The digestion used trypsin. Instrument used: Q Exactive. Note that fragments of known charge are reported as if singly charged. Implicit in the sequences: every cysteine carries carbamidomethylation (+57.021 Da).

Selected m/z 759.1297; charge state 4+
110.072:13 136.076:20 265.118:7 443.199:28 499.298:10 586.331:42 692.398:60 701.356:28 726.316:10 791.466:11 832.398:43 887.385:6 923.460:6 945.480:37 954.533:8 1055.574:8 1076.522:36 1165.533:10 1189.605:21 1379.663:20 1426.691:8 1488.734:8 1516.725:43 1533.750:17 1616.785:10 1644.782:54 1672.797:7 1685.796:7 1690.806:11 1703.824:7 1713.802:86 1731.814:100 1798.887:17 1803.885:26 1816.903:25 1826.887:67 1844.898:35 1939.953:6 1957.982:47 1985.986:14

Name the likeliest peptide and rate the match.
NGRDPGEARPDITHQSLLMLMDSPLNR
Match confidence: 99%

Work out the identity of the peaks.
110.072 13 imm(H)
136.076 20 ?
265.118 7 ?
443.199 28 b4
499.298 10 y4
586.331 42 y5
692.398 60 ?
701.356 28 y6
726.316 10 b7
791.466 11 ?
832.398 43 y7
887.385 6 ?
923.460 6 ?
945.480 37 y8
954.533 8 ?
1055.574 8 ?
1076.522 36 y9
1165.533 10 b11
1189.605 21 y10
1379.663 20 b13
1426.691 8 ?
1488.734 8 a14
1516.725 43 b14
1533.750 17 ?
1616.785 10 a15
1644.782 54 b15
1672.797 7 ?
1685.796 7 ?
1690.806 11 ?
1703.824 7 a16
1713.802 86 b16-H2O
1731.814 100 b16
1798.887 17 ?
1803.885 26 ?
1816.903 25 a17
1826.887 67 b17-H2O
1844.898 35 b17
1939.953 6 ?
1957.982 47 b18
1985.986 14 ?

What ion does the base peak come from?
m/z: 1731.814 | Ion: b16 | Description: the first 16 residues (NGRDPGEARPDITHQS), charge 1+

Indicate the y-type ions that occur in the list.
y4, y5, y6, y7, y8, y9 and y10.